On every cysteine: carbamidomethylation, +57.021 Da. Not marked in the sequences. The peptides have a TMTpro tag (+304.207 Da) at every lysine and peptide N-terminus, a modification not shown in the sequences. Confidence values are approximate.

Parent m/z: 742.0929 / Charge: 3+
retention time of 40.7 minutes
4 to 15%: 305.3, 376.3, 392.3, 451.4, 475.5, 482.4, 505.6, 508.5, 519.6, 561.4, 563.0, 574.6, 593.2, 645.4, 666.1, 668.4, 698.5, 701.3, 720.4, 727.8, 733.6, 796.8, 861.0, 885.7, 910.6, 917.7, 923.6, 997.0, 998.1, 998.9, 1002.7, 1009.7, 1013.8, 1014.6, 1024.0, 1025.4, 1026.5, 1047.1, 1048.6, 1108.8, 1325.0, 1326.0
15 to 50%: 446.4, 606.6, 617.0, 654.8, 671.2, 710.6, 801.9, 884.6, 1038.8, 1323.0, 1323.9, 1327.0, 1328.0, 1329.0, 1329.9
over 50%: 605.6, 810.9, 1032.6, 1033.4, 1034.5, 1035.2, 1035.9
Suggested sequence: SLYTDESSKPGK - near certain, 99%
PTMs: only the fixed ones | Elemental formula: C80[13C]21H165N17[15N]6O31 | Bonds covered: 8 of 11 | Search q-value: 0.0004 | Order not shown by the fragments: L2-Y3, T4-D5, S8-K9
Annotation: b1 = 392.3, y1 = 451.4, y2 = 508.5, y4^2 or y9^3 = 519.6, y5^2 = 563.0, y3 = 605.6, b3 = 668.4, y7^2 = 671.2, b9^2 = 810.9, b5 = 884.6, b5 iso1 = 885.7, b6 = 1013.8, b6 iso1 = 1014.6

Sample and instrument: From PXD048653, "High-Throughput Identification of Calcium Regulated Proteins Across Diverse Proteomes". Sample organism: Homo sapiens. Recorded for this sample: strain: HEK293T; material: cell lysate, soluble fraction after heating; treatment: thermal gradient 42-62 °C (PISA). Digestion of the proteins employed trypsin. MS2 spectra: CID, acquired on Orbitrap Eclipse. The fragment scans are low resolution (about ±0.5 m/z).